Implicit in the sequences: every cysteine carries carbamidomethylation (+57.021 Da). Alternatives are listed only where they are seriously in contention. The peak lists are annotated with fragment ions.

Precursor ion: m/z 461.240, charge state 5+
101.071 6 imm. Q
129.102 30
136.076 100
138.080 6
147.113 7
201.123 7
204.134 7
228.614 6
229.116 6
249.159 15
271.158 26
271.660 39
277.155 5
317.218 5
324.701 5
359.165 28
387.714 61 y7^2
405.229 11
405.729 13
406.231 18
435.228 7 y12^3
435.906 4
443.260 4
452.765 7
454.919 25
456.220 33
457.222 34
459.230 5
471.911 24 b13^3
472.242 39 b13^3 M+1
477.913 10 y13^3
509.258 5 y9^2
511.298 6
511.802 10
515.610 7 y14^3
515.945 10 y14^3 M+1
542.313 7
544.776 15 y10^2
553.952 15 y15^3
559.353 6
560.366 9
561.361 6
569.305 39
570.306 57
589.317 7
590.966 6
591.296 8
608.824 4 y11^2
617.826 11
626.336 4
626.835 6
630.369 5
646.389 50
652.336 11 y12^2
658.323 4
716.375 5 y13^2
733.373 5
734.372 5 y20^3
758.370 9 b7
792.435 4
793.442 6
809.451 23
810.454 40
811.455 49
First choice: TKEVGQDIQSKAQDTREAAAR (very strong, 99%)
Formula: C93H160N32O36; Bond coverage: 10 of 20; Precursor neutral mass: 2301.164 Da; Residues the ladder does not order: K2-Q6, T15-R21
Probably mixed in: SRDPIYSNKLGK, charge 3, m/z 459.92; its peaks: y1 at 147.113, y2 at 204.134, y3 at 317.218, b3 at 359.165, b4 at 456.220, y5 at 559.353, b5 at 569.305, y6 at 646.389, y7 at 809.451

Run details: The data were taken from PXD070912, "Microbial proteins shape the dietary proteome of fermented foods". Bead-beating lysis in 5% SDS, S-Trap digestion with trypsin, 1 µg peptides on 75 cm PepMap C18 nanoLC, 140 min gradient, Orbitrap Exploris 480 DDA top-15. Conditions of this sample: material: tempeh; extract: SDS lysate, S-Trap tryptic peptides. Digestion enzyme: trypsin. Instrument: Orbitrap Exploris 480 (fragmentation by HCD).